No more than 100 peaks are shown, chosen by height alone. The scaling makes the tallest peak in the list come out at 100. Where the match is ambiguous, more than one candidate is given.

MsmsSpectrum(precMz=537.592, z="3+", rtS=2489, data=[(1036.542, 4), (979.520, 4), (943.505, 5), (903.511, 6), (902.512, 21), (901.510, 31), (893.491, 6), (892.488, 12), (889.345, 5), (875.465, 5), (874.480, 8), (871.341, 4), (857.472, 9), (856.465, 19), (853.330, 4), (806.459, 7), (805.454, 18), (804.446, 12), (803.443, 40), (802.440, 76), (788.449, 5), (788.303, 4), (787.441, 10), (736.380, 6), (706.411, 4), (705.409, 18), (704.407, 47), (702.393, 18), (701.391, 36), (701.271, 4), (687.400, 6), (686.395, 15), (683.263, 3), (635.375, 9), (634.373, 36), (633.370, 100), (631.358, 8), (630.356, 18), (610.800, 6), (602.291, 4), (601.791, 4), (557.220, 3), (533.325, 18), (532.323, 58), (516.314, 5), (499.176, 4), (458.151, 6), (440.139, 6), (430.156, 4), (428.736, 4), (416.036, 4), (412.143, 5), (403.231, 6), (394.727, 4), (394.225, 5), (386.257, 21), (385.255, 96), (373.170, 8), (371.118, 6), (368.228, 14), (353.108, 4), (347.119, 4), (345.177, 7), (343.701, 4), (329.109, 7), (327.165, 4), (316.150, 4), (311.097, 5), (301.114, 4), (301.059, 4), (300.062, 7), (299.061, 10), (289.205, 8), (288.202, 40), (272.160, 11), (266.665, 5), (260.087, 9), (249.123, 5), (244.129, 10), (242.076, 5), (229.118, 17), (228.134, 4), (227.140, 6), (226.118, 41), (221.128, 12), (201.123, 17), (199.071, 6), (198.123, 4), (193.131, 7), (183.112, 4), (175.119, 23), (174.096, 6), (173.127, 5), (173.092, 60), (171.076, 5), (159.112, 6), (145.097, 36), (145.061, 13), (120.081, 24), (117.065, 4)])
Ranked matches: {"GSVESN(+0.98)GSSTATFPLR": "99%"}
Chemical formula: C67H107N19O27; Cleavages seen: 13 of 15; Source protein: Neural cell adhesion molecule L1-like protein (CHL1, O00533); Location: 1192-1207; Order taken from the database: G1-S2, S5-N6
Interpreted peaks:
633.370 → y5
385.255 → y3
532.323 → y4
704.407 → y6
226.118 → b3-H2O
288.202 → y2
634.373 → y5+i
120.081 → Imm-F
175.119 → y1
386.257 → y3+i
805.454 → y7
533.325 → y4+i
705.409 → y6+i
201.123 → internal-VE-CO
229.118 → internal-VE
686.395 → y6-H2O
368.228 → y3-NH3
145.061 → b2
221.128 → internal-TF-CO
892.488 → y8
787.441 → y7-H2O
244.129 → b3
635.375 → y5+2i
260.087 → internal-SN(+0.98)G
289.205 → y2+i
373.170 → b4
874.480 → y8-H2O
806.459 → y7+i
193.131 → y3^2
345.177 → a4
687.400 → y6-H2O+i
403.231 → y7^2
610.800 → y12-H2O^2
893.491 → y8+i
266.665 → y4^2
788.449 → y7-H2O+i
242.076 → internal-SN(+0.98)G-H2O
394.225 → y7-H2O^2
889.345 → b10-H2O
249.123 → internal-TF
875.465 → y8-NH3
701.271 → b8-H2O
979.520 → y9
706.411 → y6+2i
347.119 → internal-SN(+0.98)GS
343.701 → y6-H2O^2
788.303 → b9-H2O
316.150 → internal-SVE
117.065 → a2
394.727 → y7-H2O^2+i
1036.542 → y10
557.220 → b6-H2O
Probably co-isolated: TAVTANLDIR, 2+, precursor 537.30. Ions: b2 173.092, b3 272.160, y4 516.314, y5 630.356, y6 701.391, y7 802.440, y8 901.510

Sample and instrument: Source species: Homo sapiens. The proteins had been digested by trypsin. Fragmentation was carried out by HCD.